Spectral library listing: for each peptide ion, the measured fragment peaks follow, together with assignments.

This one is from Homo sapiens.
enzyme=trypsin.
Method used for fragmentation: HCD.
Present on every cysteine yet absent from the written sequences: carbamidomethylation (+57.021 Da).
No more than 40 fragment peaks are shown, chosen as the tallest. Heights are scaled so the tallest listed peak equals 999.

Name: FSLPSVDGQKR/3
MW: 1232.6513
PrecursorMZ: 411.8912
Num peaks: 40
120.081 999 F immonium
129.102 79
147.113 36
157.097 157 internal PS-CO
159.112 113
162.091 193
167.081 173 internal PS-H2O
173.128 150
175.119 264 y(1)
183.149 52
185.092 299 internal PS
207.113 334 a(2)
217.097 157 b(2)-H2O
235.108 177 b(2)
244.651 92 y(4)²⁺
266.149 140 internal PSV-H2O
284.161 29 internal PSV
295.011 427
296.163 56 y(8)³⁺
302.164 105 y(5)²⁺
305.990 207
327.077 32
330.182 50 b(3)-H2O
337.022 54
351.698 76 y(6)²⁺
395.215 130 y(7)²⁺
399.188 145 internal PSVD
434.734 34 y(8)-H2O²⁺
443.740 692 y(8)²⁺
488.294 641 y(4)
500.281 69 y(9)²⁺
585.307 29 y(5)-H2O
586.299 74 y(5)-NH3
594.333 59
603.321 742 y(5)
702.388 350 y(6)
708.376 66
771.406 52 y(7)-H2O
789.420 405 y(7)
886.474 97 y(8)
Certainty: secure, 99%